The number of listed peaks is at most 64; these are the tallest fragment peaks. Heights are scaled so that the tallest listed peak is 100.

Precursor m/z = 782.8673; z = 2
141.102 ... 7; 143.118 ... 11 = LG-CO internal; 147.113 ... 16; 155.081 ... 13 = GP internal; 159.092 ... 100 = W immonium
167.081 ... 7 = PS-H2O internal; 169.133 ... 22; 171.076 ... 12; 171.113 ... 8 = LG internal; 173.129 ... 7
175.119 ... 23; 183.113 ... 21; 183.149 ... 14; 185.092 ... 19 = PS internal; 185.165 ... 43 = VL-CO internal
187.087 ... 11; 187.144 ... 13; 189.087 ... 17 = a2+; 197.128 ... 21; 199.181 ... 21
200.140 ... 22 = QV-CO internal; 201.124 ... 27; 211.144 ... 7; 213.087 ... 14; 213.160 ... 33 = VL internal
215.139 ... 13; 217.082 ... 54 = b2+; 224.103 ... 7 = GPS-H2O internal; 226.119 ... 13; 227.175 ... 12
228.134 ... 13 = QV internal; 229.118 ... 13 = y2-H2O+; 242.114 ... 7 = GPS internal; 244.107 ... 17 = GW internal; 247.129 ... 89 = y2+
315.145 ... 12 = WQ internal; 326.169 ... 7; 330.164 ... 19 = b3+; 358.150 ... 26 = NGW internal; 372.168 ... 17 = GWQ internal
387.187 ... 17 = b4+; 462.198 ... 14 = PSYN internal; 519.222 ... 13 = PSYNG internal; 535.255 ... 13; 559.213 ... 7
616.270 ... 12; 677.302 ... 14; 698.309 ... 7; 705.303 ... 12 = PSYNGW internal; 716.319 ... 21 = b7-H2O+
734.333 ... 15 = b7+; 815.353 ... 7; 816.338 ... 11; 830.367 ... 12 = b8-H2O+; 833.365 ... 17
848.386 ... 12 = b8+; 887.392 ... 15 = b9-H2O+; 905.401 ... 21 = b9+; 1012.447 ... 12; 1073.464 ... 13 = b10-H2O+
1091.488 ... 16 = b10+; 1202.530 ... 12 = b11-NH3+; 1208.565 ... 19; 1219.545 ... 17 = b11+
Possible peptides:
1. TDLGPSYNGWQVLD (prob. 99%)
PTMs: none
Monoisotopic mass: 1563.7205 Da
Cleavages seen: 9 of 13
Source protein: protein-glutamine gamma-glutamyltransferase (TGM3, F6YMM5)
Location: 342-355
Species: Equus caballus
Measured neutral mass: 1563.720 Da
Cleavage: one end was not made by the enzyme

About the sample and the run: Species: Equus caballus. The study examines systemic proteome changes in early equine pregnancy by comparing blood plasma from pregnant and non-pregnant Thoroughbred mares at day 14 after ovulation. Plasma results were aligned with proteomes of uterine fluid (histotroph) and conceptus yolk sac fluid from 14-day pregnant mares. The proteins were cleaved with trypsin. MS2 fragmentation method: HCD.